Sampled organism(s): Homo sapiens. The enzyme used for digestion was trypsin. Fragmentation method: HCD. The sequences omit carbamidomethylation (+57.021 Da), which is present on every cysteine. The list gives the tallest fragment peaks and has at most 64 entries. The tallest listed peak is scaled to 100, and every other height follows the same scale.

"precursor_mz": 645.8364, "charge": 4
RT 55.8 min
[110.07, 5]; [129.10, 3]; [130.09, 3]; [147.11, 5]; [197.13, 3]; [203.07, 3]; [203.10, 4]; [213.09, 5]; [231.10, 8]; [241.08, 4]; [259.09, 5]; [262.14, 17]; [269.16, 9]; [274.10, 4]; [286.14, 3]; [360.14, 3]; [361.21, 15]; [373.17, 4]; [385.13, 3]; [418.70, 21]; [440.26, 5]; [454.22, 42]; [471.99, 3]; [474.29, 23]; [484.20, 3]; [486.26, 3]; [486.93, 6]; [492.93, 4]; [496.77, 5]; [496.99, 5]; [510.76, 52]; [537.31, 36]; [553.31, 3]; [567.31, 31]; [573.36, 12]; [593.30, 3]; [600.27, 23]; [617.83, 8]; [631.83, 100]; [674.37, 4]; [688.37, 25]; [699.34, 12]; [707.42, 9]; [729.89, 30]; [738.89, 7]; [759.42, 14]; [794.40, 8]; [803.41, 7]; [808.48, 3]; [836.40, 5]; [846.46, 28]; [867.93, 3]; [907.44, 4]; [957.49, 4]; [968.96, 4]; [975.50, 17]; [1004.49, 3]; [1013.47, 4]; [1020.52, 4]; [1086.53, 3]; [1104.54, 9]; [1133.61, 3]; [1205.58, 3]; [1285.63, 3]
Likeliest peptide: RGSSPDVHALLEITEESDAVLVDK, 0.99
PTMs: none | Chemical formula: C110H182N30O41 | Monoisotopic mass: 2579.3079 Da | Explained intensity: 83% | Backbone bonds with an ion: 18 of 23 | Stretches of unproven order: R1-D6
Ions assigned:
[110.07, 5] "Imm-H"; [129.10, 3] "y1-18"; [130.09, 3] "y1-17"; [147.11, 5] "y1"; [197.13, 3] "unknown"; [203.07, 3] "internal SD"; [203.10, 4] "internal TE-28"; [213.09, 5] "internal PD"; [231.10, 8] "internal TE"; [241.08, 4] "internal EE-18"; [259.09, 5] "internal EE"; [262.14, 17] "y2"; [269.16, 9] "unknown"; [274.10, 4] "internal SDA"; [286.14, 3] "internal DAV"; [360.14, 3] "internal TEE"; [361.21, 15] "y3"; [373.17, 4] "internal SDAV"; [385.13, 3] "unknown"; [418.70, 21] "b8^2"; [440.26, 5] "unknown"; [454.22, 42] "b9^2"; [471.99, 3] "unknown"; [474.29, 23] "y4"; [484.20, 3] "unknown"; [486.26, 3] "unknown"; [486.93, 6] "unknown"; [492.93, 4] "b14^3"; [496.77, 5] "unknown"; [496.99, 5] "unknown"; [510.76, 52] "b10^2"; [537.31, 36] "unknown"; [553.31, 3] "unknown"; [567.31, 31] "b11^2"; [573.36, 12] "y5"; [593.30, 3] "unknown"; [600.27, 23] "b6"; [617.83, 8] "unknown"; [631.83, 100] "b12^2"; [674.37, 4] "unknown"; [688.37, 25] "b13^2"; [699.34, 12] "b7"; [707.42, 9] "unknown"; [729.89, 30] "b14-18^2"; [738.89, 7] "b14^2"; [759.42, 14] "y7"; [794.40, 8] "b15-18^2"; [803.41, 7] "b15^2"; [808.48, 3] "unknown"; [836.40, 5] "b8"; [846.46, 28] "y8"; [867.93, 3] "b16^2"; [907.44, 4] "b9"; [957.49, 4] "y9-18"; [968.96, 4] "b18^2"; [975.50, 17] "y9"; [1004.49, 3] "b19^2"; [1013.47, 4] "unknown"; [1020.52, 4] "b10"; [1086.53, 3] "y10-18"; [1104.54, 9] "y10"; [1133.61, 3] "b11"; [1205.58, 3] "y11"; [1285.63, 3] "unknown"